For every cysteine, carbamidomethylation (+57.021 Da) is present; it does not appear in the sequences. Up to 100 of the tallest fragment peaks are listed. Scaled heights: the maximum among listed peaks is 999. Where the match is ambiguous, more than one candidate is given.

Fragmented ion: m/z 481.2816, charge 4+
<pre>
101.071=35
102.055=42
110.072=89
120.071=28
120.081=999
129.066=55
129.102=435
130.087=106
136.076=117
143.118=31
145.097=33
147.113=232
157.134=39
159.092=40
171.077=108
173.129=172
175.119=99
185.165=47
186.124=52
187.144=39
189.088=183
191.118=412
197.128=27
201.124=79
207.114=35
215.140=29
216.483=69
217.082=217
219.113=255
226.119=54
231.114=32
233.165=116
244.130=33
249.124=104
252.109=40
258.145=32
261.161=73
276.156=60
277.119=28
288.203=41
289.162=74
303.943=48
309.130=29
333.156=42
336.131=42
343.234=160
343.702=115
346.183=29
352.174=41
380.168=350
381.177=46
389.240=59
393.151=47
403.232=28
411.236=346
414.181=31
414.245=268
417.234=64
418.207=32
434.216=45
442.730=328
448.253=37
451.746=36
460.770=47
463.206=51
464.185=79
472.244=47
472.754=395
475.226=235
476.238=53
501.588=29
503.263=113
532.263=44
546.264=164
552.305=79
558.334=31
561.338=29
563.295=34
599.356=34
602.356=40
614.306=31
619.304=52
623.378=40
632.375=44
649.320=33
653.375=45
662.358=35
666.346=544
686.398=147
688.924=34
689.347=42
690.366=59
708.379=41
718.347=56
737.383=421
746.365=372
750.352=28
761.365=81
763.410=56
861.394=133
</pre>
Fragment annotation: y1 at 175.12 | y2 at 289.16 | y3 at 418.21 | y4 at 475.23 | y5 at 546.26 | b2 at 261.16 | b11^2+ at 632.38 | b12^2+ at 688.92 | b11-18^2+ at 623.38 | a2 at 233.17 | imm E at 102.06 | imm H at 110.07 | imm F at 120.08
Assignment: FLVNKKPHVVTIAGENR - 0.99
Mods: none
Chemical formula: C87H144N26O23
Mass error: +3.9 ppm
Share of listed intensity explained: 19%
Backbone bonds with an ion: 7 of 16
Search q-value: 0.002
Protein match: Transcription elongation factor SPT6 (Supt6h, Q62383)
Location: 839-855
Organism: Mus musculus
Precursor neutral mass: 1921.097 Da
Order not fixed by the main ion series: F1-L2, V3-T11
Apparently also in the isolation window: TDGWCPVK [z=2] - y1 at 147.11 | b2 at 217.08 | y3 at 343.23 | y4 at 503.26 | y5 at 689.35 | y6 at 746.37 | y7 at 861.39

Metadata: The sample was prepared from Mus musculus. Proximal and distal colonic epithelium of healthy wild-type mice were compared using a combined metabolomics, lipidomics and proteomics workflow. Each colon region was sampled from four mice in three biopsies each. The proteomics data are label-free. Conditions of this sample: genotype: wild type; health: healthy. Protein cleavage by trypsin. Fragmentation: HCD; instrument: Q Exactive HF-X.